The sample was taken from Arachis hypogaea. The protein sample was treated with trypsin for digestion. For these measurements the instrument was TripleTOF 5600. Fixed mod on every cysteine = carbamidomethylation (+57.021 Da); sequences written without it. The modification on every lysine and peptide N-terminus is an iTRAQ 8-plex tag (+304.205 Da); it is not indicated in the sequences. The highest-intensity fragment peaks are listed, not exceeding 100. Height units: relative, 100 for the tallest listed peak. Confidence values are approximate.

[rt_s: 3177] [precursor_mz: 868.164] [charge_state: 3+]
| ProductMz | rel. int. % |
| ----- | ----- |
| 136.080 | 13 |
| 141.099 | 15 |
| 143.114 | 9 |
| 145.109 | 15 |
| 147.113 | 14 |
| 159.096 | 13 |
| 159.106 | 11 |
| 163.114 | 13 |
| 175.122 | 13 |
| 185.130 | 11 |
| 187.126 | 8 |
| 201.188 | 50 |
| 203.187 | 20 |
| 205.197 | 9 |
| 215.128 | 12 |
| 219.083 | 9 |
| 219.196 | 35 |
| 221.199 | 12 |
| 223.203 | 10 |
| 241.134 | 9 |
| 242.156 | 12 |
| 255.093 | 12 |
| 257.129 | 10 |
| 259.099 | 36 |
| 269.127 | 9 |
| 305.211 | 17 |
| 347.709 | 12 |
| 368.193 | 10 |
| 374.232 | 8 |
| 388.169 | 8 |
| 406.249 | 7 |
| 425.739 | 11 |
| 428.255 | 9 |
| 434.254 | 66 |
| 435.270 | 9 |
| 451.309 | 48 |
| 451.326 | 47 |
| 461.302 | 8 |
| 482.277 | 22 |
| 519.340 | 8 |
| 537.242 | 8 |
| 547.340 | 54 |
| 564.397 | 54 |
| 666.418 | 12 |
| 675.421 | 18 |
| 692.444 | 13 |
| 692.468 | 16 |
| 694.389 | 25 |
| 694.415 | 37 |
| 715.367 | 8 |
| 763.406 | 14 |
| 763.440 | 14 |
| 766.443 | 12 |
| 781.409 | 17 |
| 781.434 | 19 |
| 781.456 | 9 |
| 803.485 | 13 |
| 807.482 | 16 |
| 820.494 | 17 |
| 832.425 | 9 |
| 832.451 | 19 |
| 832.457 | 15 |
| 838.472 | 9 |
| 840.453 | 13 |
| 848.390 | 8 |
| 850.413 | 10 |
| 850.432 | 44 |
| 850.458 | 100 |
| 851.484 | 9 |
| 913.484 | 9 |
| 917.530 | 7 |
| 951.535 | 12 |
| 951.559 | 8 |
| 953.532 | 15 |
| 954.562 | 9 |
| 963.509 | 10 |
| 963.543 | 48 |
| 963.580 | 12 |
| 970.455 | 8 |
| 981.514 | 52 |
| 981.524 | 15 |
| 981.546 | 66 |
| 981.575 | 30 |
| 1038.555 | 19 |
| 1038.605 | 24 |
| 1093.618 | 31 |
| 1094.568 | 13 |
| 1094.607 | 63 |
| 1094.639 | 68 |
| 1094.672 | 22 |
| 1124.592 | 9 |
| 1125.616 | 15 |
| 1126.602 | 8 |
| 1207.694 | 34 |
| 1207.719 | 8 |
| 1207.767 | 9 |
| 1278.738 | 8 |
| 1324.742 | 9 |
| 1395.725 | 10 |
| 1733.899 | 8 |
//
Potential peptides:
#1 ELFSSILLAGGTASMQQLK: almost certain
PTMs: only the fixed ones
Molecular formula: C102[13C]14H196N28[15N]2O34S
Bonds covered: 13 of 18
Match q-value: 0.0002
Neutral mass: 2601.470 Da
Residues the ladder does not order: S5-I6, G10-A13, M15-Q16
Annotation: 305.211 -> whole tag; 434.254 -> b1; 451.326 -> y1; 519.340 -> a2; 547.340 -> b2; 564.397 -> y2; 666.418 -> a3; 675.421 -> y3-NH3; 692.468 -> y3; 694.415 -> b3; 763.440 -> b4-H2O; 781.434 -> b4; 803.485 -> y4-NH3; 850.458 -> b5-H2O; 951.559 -> y5; 963.543 -> b6-H2O; 981.546 -> b6; 1038.605 -> y6; 1094.639 -> b7; 1207.719 -> b8; 1278.738 -> b9; 1324.742 -> y10